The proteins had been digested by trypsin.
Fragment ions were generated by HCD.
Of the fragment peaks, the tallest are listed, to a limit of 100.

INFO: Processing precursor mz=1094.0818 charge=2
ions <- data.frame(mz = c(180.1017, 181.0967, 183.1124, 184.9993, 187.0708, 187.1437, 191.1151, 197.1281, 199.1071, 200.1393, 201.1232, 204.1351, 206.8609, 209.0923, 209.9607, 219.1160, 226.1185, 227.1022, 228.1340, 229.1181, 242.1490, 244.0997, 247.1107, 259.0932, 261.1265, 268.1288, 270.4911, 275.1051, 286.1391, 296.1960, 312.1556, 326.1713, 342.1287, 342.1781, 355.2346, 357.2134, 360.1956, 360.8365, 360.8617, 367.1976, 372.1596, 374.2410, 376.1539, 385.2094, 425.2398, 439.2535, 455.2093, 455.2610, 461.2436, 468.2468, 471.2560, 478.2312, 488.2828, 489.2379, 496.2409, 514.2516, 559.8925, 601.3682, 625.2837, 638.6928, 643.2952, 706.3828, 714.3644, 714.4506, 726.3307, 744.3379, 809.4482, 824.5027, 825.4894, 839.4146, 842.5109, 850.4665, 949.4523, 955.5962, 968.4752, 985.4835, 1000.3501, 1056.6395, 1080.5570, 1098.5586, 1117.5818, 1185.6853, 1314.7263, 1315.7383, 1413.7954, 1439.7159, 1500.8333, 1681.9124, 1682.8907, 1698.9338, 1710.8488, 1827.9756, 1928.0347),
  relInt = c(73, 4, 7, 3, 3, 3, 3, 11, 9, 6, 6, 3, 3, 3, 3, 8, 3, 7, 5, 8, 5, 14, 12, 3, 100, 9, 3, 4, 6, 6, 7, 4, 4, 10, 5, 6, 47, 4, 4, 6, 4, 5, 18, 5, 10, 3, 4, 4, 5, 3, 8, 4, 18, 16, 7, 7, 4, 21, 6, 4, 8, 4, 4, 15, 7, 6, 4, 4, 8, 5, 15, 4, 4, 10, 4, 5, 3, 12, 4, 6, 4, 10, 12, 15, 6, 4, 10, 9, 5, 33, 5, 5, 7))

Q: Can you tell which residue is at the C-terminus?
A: Residue: lysine (K).

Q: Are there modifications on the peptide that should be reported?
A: Modified: yes (oxidation on M2).

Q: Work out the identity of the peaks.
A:
ion	m/z
y3 +NIK	374.24
y4 +N	488.28
y5 +L	601.37
y6 +I	714.45
y7 +Q	842.51
y8 +I	955.60
y9 +T	1056.64
y10 +E	1185.69
y11 +E	1314.73
y12 +V	1413.80
y13 +S	1500.83
y15 +PT	1698.93
y16 +E	1827.98
b2 +IM(+15.99)	261.13
b3 +V	360.20
b4 +E	489.24
y3-NH3	357.21
y4-NH3	471.26
y7-NH3	825.49
y15-NH3	1681.91
b2-CH4SO	197.13
b3-CH4SO	296.20
b4-CH4SO	425.24
a4	461.24
PT-H2O internal	181.10
PT internal	199.11
LN-CO internal	200.14
VE-CO internal	201.12
EP-H2O internal	209.09
M(+15.99)V-CO internal	219.12
EP internal	227.10
LN internal	228.13
VE internal	229.12
IQ internal	242.15
M(+15.99)V internal	247.11
EE internal	259.09
PTS-H2O internal	268.13
PTS internal	286.14
VEP internal	326.17
LNN internal	342.18
IQI internal	355.23
M(+15.99)VE internal	376.15
PTSV internal	385.21
ILNN internal	455.26
PTSVE internal	514.25
PTSVEE internal	643.30
y11 iso1	1315.74

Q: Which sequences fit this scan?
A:
#1 IM(+15.99)VEPTSVEETIQILNNIK: secure, 99%

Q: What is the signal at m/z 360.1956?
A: The ion at m/z 360.1956 is b3, corresponding to the first 3 residues (IMV), charge 1+.